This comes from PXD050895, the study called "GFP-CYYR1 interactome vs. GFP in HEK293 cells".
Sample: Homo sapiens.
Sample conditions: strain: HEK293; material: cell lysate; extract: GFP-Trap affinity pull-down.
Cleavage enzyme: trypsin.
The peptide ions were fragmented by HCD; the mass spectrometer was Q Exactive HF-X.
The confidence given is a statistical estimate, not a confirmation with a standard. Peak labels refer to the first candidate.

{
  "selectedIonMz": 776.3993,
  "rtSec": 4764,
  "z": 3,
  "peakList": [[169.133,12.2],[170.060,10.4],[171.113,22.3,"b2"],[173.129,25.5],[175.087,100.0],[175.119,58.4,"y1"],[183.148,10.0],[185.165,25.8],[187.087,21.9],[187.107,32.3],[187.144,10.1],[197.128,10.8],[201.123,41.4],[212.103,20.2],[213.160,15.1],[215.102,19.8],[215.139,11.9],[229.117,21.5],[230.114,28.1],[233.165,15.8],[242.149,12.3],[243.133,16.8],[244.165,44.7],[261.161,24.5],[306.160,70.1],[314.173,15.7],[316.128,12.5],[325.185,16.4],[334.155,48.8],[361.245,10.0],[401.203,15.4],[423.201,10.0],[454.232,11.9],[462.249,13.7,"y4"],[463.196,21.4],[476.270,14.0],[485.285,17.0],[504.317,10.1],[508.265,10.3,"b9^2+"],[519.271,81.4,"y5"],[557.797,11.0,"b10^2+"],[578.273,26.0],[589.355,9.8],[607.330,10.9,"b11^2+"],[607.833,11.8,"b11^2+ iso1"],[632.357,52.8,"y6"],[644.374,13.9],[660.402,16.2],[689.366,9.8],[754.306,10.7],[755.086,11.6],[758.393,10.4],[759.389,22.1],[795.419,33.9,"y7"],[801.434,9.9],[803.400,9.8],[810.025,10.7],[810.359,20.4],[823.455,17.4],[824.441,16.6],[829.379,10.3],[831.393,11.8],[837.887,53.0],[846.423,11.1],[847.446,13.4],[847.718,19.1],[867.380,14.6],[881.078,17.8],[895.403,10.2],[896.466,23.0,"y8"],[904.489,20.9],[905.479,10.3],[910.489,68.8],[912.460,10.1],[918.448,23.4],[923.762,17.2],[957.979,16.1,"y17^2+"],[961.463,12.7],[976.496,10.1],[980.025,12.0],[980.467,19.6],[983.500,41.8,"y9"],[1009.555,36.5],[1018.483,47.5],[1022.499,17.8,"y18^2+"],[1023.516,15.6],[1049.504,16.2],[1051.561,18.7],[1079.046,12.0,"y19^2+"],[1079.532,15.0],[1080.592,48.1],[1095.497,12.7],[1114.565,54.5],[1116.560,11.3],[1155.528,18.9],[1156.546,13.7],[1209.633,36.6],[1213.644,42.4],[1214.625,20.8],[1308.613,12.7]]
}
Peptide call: GIIEGERYPVVMSTYLGVMGR
Confidence: 99%
Molecular formula: C103H167N27O30S2
Monoisotopic mass: 2326.1814 Da
Mass error: -2.3 ppm
Cleavages seen: 13 of 20
From protein: Importin-11 (IPO11, Q9UI26)
Protein's organism: Homo sapiens
Measured neutral mass: 2326.176 Da
Probable co-eluting peptide: AASLEAVSYAIDTLK/2 at m/z 776.42, with 230.114 (b3), 361.245 (y3), 476.270 (y4), 589.355 (y5), 823.455 (y7), 910.489 (y8), 1009.555 (y9), 1080.592 (y10), 1209.633 (y11)